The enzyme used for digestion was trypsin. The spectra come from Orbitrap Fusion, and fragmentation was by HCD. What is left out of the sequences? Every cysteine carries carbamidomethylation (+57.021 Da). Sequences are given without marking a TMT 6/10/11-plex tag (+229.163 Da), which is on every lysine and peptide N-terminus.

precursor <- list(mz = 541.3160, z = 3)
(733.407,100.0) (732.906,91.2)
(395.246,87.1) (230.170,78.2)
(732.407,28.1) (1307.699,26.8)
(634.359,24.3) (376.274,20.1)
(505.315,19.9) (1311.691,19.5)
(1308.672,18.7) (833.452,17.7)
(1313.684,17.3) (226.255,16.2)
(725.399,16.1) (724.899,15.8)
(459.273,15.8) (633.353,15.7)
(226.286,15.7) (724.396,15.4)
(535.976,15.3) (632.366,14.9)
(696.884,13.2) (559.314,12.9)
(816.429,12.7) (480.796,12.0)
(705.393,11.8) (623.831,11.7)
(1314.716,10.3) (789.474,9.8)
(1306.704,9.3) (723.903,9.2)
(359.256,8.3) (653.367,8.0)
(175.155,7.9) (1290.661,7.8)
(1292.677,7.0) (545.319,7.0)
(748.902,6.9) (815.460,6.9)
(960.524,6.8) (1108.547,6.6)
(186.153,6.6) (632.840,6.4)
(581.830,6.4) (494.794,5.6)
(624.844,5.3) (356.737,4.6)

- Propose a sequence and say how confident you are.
  1. SKDQAEEK - confident, 99%

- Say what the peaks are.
  230.17 = intact tag | 376.27 = y1 | 395.25 = b3++ | 459.27 = b4++ | 494.79 = b5++ | 505.32 = y2 | 559.31 = b6++ | 623.83 = b7++ | 634.36 = y3 | 653.37 = y7++ | 705.39 = y4 | 789.47 = b3 | 816.43 = y5-NH3 | 833.45 = y5

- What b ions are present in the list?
  b3, b4, b5, b6 and b7.

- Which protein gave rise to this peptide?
  Serine/arginine-rich splicing factor 4 (SRSF4, Q08170), residues 269 to 276.